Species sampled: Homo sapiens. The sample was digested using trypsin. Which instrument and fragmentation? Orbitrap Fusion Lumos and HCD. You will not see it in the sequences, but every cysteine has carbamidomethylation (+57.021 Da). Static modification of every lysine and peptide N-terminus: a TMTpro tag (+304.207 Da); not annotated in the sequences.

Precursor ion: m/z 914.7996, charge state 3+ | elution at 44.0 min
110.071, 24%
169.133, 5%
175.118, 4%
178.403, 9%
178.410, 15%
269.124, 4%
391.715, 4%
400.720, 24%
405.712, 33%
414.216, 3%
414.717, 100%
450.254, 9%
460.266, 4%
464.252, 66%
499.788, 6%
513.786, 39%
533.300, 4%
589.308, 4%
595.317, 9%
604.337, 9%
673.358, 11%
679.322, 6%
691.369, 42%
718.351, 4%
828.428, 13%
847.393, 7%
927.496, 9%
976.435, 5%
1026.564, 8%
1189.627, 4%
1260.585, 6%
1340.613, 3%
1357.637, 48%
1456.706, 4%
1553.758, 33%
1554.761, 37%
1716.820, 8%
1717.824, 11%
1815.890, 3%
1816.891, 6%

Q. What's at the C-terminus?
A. R = arginine.

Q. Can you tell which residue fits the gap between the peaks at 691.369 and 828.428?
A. Here the gap is 137.059, a match for histidine (H) with its residue mass of 137.059.

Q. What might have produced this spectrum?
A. NNASHVVYPVPGNLEEEEWVR (confidence 0.99)

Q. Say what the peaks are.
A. {"b5^2+": 414.717, "b6^2+": 464.252, "y11": 1357.637, "b4": 691.369, "b7^2+": 513.786, "y13 M+1": 1554.761, "b5-H2O^2+": 405.712, "y13": 1553.758, "H immonium": 110.071, "b5": 828.428, "y14 M+1": 1717.824, "b4-H2O": 673.358, "b6": 927.496, "b8^2+": 595.317, "b3": 604.337, "y14": 1716.820, "b7": 1026.564, "y6": 847.393, "y11^2+": 679.322, "y10": 1260.585, "y15 M+1": 1816.891, "y7": 976.435, "b8": 1189.627, "internal-PGN": 269.124, "y3": 460.266, "y5": 718.351, "b2": 533.300, "y4": 589.308, "y1": 175.118, "y12": 1456.706, "y15": 1815.890, "y11-NH3": 1340.613}

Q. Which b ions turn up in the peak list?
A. b2, b3, b4, b5, b6, b7 and b8.

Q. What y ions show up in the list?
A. y1, y3, y4, y5, y6, y7, y10, y11, y12, y13, y14 and y15.